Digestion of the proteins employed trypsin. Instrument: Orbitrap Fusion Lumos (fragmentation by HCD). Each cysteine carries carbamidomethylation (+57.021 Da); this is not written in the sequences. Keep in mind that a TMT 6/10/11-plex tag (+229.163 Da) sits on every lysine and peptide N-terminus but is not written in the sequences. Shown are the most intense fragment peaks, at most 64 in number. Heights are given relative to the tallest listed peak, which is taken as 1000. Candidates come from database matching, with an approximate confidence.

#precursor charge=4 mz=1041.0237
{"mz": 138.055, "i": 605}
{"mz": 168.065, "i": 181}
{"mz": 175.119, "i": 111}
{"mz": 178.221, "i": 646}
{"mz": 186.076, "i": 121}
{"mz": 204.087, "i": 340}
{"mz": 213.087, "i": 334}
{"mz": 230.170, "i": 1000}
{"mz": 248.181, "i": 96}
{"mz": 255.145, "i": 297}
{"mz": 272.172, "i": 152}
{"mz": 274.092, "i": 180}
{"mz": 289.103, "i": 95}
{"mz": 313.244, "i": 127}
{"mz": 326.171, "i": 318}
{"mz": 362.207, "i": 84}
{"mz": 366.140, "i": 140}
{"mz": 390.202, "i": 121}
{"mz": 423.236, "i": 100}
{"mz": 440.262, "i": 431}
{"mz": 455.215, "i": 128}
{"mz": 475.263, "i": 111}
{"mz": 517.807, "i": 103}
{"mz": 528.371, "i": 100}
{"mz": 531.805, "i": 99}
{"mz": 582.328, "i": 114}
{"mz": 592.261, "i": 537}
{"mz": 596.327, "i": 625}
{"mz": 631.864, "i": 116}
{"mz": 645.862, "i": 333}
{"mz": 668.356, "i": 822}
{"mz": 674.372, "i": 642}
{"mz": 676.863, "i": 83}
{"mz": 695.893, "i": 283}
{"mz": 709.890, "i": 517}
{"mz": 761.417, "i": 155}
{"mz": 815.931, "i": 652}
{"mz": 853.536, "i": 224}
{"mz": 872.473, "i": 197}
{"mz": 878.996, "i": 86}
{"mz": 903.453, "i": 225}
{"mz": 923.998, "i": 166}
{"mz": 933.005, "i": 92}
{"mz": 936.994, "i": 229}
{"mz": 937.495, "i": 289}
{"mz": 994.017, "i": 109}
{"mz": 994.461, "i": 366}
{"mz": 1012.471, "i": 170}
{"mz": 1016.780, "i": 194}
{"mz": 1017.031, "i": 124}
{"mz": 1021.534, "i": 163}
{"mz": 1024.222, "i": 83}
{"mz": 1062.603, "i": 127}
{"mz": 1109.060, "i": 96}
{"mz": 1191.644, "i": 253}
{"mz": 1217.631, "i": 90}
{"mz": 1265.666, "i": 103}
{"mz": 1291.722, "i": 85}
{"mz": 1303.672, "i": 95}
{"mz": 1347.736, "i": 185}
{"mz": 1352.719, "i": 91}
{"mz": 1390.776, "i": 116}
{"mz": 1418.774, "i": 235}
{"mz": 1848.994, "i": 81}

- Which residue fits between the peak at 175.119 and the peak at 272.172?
  The interval measures 97.053 and matches proline (P), residue mass 97.053.

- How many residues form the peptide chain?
  Residue count: 31.

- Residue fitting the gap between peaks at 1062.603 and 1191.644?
  The step is 129.041; glutamate (E) has residue mass 129.043 and matches it.

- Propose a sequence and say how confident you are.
  CSDKIEVGAPDLENTEPIDVAKPCS(ph)PMPAPR (near certain)

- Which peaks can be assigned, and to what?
  175.119: y_1, 213.087: internal PD, 230.170: tag ion, 255.145: y_2-NH3, 272.172: y_2, 326.171: y_6-NH3²⁺, 362.207: a_1, 390.202: b_1, 423.236: y_4-NH3, 440.262: y_4, 455.215: internal PDLE, 475.263: b_4²⁺, 528.371: internal VAK, 531.805: b_5²⁺, 592.261: b_3, 596.327: b_6²⁺, 645.862: b_7²⁺, 668.356: y_6, 674.372: b_8²⁺, 709.890: b_9²⁺, 761.417: y_12-H3PO4²⁺, 815.931: b_11²⁺, 853.536: internal PIDVAK, 872.473: b_12²⁺, 923.998: y_15-H3PO4²⁺, 936.994: b_13²⁺, 937.495: b_13²⁺ M+1, 994.017: b_14²⁺, 994.461: y_9-H3PO4, 1062.603: b_5, 1109.060: b_16²⁺, 1191.644: b_6, 1347.736: b_8, 1390.776: a_9, 1418.774: b_9

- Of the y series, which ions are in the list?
  y1, y2, y4 and y6.

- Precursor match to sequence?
  The theoretical value, m/z 1041.0223, yields a relative error of +1.3 ppm.

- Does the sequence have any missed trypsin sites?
  The count is 1, after K4.

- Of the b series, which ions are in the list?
  b1, b3, b4, b5, b6, b7, b8, b9, b11, b12, b13, b14 and b16.